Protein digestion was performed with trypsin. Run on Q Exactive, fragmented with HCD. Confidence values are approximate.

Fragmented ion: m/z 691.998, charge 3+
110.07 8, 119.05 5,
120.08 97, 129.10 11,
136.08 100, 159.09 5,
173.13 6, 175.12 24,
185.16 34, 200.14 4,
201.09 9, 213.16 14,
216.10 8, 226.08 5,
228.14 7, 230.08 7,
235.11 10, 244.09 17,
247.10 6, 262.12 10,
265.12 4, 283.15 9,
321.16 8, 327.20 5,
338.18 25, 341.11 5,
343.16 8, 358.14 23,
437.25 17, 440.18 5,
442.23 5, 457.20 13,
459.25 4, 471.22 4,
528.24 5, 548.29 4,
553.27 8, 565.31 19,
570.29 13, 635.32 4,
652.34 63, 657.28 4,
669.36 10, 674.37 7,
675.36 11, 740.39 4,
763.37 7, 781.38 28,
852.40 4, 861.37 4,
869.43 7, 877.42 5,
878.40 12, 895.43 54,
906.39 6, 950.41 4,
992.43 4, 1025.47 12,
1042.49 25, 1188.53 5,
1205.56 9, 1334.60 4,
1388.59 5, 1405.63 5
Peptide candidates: {"VINDQVAEYFNESQVYR": "99%"}
Calculated monoisotopic mass: 2072.9803 Da; Bonds covered: 15 of 16; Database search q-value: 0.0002
Matched peaks:
136.08 imm(Y)
120.08 imm(F)
652.34 y5
895.43 y7
185.16 a2
781.38 y6
338.18 y2
1042.49 y8
175.12 y1
358.14 internal NDQ
565.31 y4
437.25 y3
244.09 internal DQ
213.16 b2
457.20 internal NDQV
570.29 b5
878.40 y7-NH3
1025.47 y8-NH3
669.36 b6
262.12 internal FN
1205.56 y9
201.09 internal AE
216.10 internal SQ
343.16 internal IND
553.27 b5-NH3
321.16 y2-NH3
869.43 b8
228.14 internal IN
763.37 y6-H2O
230.08 internal ND
442.23 b4
1405.63 y11
1188.53 y9-NH3
877.42 y7-H2O
440.18 internal EYF
327.20 b3
471.22 internal INDQ
852.40 b8-NH3
635.32 y5-NH3
1334.60 y10
200.14 internal IN-CO
740.39 b7